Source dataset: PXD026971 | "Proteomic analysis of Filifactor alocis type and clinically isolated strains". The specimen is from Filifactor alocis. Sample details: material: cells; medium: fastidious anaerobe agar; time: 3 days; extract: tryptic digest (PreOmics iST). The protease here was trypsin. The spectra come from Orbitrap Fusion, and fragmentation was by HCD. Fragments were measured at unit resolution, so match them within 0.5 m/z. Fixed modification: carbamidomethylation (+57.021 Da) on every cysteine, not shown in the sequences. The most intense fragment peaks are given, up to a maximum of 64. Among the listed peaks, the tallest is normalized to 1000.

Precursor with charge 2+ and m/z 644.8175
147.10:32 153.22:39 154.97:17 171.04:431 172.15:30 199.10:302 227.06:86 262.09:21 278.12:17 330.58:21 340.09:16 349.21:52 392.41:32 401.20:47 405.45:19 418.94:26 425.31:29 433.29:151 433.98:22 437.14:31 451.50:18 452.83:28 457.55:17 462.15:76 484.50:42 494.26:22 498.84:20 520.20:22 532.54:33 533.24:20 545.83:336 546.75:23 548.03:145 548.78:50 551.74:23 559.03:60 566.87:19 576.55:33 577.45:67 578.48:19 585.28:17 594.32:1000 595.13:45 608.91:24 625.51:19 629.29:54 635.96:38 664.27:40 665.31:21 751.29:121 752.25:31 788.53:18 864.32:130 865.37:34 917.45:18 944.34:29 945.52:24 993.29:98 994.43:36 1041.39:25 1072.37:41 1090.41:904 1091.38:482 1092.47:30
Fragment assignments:
* 147.10 = y1+
* 171.04 = a2+
* 199.10 = b2+
* 262.09 = y2+
* 278.12 = b3-H2O+
* 349.21 = y3+
* 425.31 = b4+
* 462.15 = y4+
* 520.20 = b5-H2O+
* 545.83 = y10++
* 594.32 = y11++
* 664.27 = y6+
* 665.31 = y6+ isotope
* 751.29 = y7+
* 752.25 = y7+ isotope
* 864.32 = y8+
* 865.37 = y8+ isotope
* 993.29 = y9+
* 994.43 = y9+ isotope
* 1072.37 = y10-H2O+
* 1090.41 = y10+
* 1091.38 = y10+ isotope
Matches:
1. TPPELSSDISDK (secure)
Elemental formula: C54H89N13O23
Calculated mass: 1287.6194 Da
Mass error: +0.8 ppm
Matched intensity: 74%
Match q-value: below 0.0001
From protein: Cell shape-determining protein MreB (mreB, D6GR72)
Residues: 270-281
Order taken from the database: S7-D8